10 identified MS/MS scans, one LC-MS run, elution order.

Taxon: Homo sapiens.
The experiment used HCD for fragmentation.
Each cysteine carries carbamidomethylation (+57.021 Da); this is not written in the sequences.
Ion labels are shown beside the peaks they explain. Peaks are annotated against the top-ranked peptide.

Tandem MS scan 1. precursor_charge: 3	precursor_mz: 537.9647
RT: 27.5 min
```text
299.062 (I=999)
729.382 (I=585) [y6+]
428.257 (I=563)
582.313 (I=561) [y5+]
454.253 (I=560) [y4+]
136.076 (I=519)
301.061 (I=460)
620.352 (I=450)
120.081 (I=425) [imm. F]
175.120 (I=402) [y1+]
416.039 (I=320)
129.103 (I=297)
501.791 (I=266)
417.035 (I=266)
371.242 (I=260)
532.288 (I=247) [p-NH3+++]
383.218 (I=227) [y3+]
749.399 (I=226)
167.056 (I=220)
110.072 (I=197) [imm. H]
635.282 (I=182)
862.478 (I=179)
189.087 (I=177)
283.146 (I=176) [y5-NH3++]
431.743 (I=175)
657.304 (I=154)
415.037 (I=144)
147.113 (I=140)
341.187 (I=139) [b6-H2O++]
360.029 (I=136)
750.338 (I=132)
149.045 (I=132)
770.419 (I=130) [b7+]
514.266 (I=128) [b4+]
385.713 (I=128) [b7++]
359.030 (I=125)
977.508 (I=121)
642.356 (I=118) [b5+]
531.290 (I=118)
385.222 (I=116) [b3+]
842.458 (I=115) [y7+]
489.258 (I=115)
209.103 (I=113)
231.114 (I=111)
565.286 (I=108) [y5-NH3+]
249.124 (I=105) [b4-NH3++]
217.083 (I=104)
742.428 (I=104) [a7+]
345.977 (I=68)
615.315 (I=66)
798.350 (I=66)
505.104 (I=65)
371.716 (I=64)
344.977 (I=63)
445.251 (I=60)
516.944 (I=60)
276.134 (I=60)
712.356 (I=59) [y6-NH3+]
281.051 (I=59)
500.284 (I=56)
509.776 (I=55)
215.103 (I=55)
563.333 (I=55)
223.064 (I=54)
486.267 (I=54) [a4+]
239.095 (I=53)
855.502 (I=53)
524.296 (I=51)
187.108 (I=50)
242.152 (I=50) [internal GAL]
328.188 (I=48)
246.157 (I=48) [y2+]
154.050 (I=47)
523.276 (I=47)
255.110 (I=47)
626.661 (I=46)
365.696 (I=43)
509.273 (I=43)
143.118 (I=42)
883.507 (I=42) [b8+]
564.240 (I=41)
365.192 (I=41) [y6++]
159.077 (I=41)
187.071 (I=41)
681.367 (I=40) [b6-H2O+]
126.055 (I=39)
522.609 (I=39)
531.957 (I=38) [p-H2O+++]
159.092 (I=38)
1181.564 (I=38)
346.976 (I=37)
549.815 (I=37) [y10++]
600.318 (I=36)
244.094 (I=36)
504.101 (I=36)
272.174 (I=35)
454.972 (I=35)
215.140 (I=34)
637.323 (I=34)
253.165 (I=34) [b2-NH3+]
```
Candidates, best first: {"LRDEKGALFQAHAR": "almost certain, 99%"}
Formula: C70H114N24O20
Neutral mass: 1610.872 Da

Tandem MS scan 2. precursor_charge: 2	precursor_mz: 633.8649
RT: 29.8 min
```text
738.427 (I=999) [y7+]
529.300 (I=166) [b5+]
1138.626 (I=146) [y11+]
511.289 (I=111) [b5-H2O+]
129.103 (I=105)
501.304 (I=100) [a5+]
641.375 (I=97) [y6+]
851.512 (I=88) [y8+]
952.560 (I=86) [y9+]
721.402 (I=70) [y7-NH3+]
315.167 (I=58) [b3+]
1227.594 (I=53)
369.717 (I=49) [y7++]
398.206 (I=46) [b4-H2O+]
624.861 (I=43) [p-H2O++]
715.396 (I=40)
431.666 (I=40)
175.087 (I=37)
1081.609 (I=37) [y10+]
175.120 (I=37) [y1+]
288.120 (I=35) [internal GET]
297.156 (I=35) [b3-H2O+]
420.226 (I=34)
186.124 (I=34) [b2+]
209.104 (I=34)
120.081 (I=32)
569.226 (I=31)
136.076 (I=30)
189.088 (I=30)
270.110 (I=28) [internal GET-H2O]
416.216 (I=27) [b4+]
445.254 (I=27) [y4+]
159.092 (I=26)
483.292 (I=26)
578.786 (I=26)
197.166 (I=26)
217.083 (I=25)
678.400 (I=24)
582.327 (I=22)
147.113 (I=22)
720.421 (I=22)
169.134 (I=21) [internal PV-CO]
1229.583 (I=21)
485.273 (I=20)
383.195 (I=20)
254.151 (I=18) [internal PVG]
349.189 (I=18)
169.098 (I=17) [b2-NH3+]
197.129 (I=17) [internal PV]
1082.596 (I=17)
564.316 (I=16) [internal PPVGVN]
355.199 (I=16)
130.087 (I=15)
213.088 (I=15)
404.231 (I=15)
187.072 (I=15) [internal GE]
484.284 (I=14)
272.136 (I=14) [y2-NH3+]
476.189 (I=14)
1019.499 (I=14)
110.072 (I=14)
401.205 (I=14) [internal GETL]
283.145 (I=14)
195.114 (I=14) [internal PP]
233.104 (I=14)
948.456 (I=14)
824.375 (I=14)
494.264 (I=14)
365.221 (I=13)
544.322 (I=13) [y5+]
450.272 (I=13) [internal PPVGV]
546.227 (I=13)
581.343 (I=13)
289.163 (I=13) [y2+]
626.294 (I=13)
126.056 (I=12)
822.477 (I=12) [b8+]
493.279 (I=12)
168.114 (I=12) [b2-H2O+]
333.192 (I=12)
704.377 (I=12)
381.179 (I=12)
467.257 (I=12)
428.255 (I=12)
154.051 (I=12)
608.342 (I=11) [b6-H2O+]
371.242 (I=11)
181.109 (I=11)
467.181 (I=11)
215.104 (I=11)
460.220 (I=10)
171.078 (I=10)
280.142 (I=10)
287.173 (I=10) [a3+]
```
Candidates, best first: {"KGETLPPVGVNR": "almost certain, 99%"}
Formula: C55H95N17O17
Neutral mass: 1265.715 Da

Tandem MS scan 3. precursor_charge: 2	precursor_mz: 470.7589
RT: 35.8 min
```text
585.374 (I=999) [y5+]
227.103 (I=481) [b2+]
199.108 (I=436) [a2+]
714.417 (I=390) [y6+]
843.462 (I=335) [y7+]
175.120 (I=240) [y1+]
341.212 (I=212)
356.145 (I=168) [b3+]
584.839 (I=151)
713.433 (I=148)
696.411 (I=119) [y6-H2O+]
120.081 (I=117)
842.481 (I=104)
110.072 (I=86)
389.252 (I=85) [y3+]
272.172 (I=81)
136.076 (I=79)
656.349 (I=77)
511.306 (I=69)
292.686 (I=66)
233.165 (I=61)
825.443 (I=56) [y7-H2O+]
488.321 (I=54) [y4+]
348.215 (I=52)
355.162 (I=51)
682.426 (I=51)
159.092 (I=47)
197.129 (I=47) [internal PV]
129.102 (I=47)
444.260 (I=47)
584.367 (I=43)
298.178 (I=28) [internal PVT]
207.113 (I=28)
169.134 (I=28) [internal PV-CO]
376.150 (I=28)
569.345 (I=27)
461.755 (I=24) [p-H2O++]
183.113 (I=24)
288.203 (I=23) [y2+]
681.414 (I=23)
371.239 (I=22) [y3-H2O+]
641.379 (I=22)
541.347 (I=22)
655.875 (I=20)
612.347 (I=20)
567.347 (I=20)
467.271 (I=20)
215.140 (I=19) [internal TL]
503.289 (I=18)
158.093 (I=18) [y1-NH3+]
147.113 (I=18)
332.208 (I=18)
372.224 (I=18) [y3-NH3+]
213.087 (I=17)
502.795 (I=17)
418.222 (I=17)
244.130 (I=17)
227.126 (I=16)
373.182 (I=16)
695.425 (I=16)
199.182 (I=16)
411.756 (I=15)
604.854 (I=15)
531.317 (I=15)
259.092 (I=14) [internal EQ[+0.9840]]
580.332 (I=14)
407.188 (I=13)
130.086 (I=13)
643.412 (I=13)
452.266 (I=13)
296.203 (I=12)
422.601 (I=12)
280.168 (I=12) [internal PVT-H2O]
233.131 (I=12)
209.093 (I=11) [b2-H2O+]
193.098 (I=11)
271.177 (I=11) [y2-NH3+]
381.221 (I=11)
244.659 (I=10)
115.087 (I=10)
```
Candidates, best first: {"PEQ[+0.9840]PVTLR": "almost certain, 99%"}
Formula: C41H69N11O14
Neutral mass: 939.503 Da

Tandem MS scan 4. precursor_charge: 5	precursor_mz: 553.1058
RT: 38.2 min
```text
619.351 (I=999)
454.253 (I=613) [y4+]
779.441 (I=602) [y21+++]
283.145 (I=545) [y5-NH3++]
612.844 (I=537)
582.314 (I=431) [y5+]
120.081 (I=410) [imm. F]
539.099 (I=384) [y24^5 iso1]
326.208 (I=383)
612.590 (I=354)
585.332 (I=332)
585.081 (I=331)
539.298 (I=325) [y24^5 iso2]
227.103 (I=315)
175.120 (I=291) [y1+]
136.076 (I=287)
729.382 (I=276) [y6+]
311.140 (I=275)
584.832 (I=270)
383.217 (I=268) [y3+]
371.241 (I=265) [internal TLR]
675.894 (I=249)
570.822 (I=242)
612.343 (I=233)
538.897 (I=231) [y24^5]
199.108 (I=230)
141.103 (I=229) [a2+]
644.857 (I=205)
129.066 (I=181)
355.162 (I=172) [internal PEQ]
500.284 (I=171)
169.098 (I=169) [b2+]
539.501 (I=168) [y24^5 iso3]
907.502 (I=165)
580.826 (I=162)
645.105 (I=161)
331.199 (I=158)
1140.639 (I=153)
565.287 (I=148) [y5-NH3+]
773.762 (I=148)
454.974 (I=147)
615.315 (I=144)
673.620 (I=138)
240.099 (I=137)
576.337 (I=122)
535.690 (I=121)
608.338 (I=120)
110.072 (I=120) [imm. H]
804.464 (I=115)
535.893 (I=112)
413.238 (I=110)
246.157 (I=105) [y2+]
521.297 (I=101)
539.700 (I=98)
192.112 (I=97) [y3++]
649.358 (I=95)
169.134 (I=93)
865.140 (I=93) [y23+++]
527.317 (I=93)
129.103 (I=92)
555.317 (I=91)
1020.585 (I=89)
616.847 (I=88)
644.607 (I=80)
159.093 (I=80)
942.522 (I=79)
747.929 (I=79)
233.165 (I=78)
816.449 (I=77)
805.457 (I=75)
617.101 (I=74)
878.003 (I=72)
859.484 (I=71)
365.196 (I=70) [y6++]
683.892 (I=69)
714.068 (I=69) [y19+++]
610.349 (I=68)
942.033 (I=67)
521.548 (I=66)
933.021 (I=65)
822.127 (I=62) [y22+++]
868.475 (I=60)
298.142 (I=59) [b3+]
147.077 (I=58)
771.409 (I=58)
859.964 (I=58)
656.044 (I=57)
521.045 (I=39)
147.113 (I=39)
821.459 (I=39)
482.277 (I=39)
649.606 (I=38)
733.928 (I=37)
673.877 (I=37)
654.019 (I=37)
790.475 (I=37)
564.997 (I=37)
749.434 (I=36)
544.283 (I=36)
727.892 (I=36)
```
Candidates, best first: {"APEQPVTLRASLRDEKGALFQAHAR": "highly likely, 90%"}
Formula: C120H197N39O36
Neutral mass: 2760.493 Da

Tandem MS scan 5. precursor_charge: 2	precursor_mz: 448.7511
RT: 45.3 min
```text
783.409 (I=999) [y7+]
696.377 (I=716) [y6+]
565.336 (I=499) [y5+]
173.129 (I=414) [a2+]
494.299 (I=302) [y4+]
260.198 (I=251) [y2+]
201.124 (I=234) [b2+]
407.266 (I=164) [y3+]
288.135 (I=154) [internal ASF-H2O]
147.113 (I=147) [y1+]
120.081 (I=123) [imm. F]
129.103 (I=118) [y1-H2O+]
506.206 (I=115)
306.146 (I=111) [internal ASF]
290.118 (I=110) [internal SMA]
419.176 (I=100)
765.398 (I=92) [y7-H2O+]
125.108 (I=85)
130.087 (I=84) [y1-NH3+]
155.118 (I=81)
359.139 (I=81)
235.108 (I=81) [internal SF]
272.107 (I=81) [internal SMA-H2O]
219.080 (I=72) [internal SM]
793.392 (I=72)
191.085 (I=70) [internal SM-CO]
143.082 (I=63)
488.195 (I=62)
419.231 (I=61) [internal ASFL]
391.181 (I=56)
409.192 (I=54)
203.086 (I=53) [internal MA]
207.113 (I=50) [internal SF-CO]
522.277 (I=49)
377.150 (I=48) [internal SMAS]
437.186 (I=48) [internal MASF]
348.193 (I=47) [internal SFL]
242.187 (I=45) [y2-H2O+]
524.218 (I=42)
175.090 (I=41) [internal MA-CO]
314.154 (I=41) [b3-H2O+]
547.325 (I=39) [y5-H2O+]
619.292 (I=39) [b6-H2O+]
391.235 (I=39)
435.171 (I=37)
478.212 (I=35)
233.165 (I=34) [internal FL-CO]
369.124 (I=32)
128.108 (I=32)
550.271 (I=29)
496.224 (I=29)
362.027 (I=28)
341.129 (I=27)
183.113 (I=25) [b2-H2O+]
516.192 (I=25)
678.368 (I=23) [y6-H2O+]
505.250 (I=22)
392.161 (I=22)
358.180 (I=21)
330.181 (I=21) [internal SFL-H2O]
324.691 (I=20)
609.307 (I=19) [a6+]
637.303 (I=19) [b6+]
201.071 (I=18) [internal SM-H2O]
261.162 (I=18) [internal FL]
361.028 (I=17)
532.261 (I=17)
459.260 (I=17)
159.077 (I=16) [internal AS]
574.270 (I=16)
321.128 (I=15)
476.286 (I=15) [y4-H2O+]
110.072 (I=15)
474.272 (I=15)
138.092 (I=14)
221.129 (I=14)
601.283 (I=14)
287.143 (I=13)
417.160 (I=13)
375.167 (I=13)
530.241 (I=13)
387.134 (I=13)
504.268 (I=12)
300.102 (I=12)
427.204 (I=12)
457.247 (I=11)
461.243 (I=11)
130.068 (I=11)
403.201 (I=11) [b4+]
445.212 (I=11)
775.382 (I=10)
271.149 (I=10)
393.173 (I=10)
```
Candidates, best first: {"LSMASFLK": "almost certain, 99%"}
Formula: C41H69N9O11S
Neutral mass: 895.488 Da

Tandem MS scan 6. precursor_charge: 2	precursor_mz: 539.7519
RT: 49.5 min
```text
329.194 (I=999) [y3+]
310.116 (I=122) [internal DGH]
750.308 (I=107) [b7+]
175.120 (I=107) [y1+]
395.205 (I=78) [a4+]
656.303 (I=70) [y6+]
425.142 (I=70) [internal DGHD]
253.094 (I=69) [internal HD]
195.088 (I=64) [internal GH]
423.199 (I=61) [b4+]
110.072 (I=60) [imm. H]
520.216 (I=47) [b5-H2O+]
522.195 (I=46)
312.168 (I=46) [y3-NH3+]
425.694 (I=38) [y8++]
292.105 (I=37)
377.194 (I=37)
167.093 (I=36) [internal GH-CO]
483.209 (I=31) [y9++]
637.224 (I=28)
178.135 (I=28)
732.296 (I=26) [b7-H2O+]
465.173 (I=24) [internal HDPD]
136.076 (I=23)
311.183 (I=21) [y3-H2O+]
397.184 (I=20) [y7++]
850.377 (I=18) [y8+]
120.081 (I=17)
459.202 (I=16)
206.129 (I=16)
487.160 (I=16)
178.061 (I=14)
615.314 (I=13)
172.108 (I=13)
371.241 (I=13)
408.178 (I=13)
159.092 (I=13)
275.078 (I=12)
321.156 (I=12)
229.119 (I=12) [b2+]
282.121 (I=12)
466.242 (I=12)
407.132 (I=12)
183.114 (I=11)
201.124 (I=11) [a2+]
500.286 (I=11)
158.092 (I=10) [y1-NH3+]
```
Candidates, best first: {"LDGHDPDPGR": "almost certain, 99%"}
Formula: C44H67N15O17
Neutral mass: 1077.489 Da

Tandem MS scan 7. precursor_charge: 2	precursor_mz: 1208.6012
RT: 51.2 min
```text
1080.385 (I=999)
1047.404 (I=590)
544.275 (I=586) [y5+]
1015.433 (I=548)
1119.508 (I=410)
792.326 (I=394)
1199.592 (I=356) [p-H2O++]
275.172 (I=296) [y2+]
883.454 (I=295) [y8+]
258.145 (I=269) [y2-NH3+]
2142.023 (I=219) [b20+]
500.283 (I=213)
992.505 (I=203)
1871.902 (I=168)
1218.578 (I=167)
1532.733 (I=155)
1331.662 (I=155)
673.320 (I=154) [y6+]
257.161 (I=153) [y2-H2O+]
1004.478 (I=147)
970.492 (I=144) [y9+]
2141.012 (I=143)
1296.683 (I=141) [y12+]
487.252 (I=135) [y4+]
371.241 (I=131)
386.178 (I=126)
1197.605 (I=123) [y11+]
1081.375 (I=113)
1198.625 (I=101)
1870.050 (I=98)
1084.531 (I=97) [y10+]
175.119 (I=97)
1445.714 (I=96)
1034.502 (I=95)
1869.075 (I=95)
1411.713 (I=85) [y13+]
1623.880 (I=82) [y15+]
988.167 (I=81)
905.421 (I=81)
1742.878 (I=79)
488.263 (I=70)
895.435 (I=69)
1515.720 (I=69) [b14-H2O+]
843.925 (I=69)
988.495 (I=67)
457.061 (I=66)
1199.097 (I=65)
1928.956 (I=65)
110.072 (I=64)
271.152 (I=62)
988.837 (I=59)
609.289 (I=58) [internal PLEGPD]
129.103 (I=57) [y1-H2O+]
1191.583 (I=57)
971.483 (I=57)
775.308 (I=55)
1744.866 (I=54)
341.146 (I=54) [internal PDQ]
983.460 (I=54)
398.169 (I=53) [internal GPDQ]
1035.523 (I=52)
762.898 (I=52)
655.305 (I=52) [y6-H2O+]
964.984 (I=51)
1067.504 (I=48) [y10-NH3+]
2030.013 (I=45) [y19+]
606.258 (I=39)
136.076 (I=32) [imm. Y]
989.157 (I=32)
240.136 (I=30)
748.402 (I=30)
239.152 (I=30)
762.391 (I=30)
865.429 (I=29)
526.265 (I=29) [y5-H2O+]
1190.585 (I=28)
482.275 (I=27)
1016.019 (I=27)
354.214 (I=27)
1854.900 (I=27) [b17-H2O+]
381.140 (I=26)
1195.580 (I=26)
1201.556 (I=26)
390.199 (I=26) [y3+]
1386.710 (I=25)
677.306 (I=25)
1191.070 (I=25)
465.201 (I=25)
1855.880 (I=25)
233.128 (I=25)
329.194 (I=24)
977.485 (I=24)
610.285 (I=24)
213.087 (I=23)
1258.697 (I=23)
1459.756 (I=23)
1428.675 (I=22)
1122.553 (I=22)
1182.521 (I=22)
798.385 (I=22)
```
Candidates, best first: {"[+42.0106]-TKDGYADIVDVLNSPLEGPDQK": "almost certain, 99%"}
Formula: C105H166N26O39
Neutral mass: 2415.188 Da

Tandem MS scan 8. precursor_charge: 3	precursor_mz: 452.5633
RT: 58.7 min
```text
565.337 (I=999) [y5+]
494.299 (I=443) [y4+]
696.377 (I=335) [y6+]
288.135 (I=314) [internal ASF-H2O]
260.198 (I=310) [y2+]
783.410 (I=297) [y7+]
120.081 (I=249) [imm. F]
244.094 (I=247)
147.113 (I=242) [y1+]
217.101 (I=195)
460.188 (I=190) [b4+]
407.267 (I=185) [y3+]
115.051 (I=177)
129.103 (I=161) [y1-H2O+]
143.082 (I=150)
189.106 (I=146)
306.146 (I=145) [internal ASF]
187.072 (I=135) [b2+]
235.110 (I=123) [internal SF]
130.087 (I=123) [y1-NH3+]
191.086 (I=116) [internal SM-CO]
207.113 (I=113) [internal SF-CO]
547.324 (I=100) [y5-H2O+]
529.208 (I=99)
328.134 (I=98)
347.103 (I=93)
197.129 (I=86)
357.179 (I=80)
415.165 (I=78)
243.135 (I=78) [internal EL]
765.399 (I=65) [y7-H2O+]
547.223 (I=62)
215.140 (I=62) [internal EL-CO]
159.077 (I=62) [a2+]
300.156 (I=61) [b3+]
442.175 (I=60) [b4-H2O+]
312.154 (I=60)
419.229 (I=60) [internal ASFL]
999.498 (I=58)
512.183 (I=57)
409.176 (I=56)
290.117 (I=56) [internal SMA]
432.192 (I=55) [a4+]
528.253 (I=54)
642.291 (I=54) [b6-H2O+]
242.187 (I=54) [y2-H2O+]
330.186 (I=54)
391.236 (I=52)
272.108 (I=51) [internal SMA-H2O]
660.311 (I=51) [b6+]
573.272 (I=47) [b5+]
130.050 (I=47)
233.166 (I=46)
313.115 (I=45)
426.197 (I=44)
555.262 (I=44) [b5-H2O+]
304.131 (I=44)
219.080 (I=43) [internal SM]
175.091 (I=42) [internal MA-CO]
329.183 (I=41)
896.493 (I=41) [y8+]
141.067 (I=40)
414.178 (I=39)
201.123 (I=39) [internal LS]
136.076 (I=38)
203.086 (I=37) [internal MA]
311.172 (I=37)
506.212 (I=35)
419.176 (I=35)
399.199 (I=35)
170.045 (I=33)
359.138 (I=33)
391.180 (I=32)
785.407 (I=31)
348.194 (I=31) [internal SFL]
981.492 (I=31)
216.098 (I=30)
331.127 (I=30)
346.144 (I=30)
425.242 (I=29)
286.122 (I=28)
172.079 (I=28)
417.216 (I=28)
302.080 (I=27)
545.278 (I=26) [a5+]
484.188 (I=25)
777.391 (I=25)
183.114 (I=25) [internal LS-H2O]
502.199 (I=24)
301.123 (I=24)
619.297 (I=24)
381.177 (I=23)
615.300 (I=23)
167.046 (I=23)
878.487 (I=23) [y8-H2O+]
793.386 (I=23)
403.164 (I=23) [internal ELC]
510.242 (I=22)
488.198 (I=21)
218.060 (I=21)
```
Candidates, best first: {"GELCLSMASFLK": "almost certain, 99%"}
Formula: C59H98N14O18S2
Neutral mass: 1354.668 Da

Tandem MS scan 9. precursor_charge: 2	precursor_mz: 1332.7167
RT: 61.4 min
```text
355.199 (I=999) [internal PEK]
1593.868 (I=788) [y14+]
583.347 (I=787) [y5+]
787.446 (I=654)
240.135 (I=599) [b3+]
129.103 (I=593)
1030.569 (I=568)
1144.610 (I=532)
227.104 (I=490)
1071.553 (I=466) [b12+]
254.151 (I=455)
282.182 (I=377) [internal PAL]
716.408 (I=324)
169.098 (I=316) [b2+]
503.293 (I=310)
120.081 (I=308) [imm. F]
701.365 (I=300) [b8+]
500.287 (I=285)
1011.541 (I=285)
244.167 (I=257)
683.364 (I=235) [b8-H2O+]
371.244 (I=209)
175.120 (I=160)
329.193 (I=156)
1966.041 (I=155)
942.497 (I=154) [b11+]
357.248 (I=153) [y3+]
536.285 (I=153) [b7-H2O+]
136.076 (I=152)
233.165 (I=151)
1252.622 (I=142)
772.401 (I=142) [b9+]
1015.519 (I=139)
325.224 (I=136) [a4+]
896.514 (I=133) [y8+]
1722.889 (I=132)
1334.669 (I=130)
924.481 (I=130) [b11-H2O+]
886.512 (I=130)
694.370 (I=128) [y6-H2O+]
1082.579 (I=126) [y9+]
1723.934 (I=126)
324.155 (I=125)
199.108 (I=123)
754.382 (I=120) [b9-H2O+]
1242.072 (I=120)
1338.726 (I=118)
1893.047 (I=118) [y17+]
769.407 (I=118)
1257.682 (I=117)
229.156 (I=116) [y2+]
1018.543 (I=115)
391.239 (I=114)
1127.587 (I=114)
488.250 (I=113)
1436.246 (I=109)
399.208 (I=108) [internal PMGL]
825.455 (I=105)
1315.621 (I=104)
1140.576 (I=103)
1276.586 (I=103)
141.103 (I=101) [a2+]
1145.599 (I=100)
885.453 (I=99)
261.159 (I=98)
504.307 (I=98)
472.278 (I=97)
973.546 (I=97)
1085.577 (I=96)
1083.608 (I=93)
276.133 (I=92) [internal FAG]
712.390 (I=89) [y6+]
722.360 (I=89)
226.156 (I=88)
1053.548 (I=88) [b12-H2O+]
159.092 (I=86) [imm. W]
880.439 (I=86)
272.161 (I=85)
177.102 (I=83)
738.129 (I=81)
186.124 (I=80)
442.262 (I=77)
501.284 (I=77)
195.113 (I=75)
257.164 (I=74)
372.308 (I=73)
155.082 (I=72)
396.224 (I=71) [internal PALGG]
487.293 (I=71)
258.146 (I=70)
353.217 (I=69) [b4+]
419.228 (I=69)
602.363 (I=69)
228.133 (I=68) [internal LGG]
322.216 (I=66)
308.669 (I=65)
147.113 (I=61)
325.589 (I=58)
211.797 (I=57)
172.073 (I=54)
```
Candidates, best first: {"APALGGSFAGLEPMGLLWALEPEKPL": "almost certain, 99%"}
Formula: C125H194N28O34S
Neutral mass: 2663.419 Da

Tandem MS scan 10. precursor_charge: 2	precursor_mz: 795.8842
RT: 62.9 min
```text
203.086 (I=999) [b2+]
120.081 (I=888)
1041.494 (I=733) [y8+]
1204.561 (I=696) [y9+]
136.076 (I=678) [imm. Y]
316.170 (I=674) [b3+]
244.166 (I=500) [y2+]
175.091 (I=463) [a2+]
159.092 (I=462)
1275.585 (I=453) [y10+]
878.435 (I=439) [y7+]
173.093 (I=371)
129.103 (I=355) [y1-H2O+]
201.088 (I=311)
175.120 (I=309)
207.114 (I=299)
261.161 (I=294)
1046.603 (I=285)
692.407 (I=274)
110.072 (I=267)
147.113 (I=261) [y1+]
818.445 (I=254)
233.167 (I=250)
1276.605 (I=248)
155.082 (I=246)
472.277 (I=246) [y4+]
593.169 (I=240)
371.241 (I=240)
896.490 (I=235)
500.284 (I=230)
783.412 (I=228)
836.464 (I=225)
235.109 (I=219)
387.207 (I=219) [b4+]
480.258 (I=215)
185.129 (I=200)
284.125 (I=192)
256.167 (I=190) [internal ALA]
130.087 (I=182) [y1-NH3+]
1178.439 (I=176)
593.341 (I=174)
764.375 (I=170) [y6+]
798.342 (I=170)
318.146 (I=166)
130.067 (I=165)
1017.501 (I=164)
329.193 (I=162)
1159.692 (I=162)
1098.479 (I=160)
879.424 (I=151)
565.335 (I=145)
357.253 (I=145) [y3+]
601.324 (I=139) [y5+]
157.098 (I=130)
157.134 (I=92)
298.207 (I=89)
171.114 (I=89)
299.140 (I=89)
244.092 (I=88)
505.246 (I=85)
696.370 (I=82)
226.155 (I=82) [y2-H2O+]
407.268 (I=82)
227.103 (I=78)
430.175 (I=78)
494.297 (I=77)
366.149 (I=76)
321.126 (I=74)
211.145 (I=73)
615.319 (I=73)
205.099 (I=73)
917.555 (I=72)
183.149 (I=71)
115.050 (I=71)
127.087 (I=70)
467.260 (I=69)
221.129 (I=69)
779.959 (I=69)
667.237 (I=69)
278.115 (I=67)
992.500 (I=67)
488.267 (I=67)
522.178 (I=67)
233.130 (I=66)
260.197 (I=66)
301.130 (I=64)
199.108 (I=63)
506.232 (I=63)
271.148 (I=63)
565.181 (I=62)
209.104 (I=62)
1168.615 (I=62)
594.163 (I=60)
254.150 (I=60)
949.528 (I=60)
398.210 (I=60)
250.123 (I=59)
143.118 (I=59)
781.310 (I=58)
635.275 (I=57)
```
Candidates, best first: {"MALAYYNYEDLPK": "almost certain, 99%"}
Formula: C74H107N15O22S
Neutral mass: 1589.754 Da